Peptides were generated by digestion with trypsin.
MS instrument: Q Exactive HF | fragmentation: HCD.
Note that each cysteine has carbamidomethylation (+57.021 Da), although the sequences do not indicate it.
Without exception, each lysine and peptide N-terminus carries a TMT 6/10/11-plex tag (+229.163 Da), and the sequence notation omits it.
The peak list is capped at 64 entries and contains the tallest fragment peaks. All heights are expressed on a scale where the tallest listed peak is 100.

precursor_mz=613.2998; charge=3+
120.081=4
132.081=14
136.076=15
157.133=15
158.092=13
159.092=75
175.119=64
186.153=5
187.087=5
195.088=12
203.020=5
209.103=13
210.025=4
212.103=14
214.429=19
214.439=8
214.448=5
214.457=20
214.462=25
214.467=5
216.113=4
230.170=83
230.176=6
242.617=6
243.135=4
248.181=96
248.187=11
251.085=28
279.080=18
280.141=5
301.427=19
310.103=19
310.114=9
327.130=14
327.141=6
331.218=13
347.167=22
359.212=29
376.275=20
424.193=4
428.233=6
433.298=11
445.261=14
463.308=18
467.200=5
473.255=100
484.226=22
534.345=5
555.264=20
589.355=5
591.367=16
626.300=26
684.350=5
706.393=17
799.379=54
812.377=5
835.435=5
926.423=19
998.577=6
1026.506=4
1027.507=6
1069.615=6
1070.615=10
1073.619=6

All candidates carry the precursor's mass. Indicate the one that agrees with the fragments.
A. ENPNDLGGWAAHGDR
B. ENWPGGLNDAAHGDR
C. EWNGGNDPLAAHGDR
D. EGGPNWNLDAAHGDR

A fits best. Matched b and y ions: 13 for A, 8 for B, 7 for C and 9 for D.

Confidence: 99%
Peak assignments: 158.09 (y1-NH3+); 159.09 (Imm-W); 175.12 (y1+); 195.09 (int. HG); 209.10 (int. AH); 212.10 (int. NP); 230.17 (whole tag); 242.62 (y4++); 280.14 (int. AAH); 310.11 (int. HGD); 327.13 (int. PND); 331.22 (a1+); 347.17 (y3+); 359.21 (b1+); 445.26 (a2+); 467.20 (y4-NH3+); 473.26 (b2+); 484.23 (y4+); 555.26 (y5+); 626.30 (y6+); 684.35 (b4+); 799.38 (b5+); 812.38 (y7+); 926.42 (y9+); 1026.51 (b8+); 1027.51 (b8+ 13C)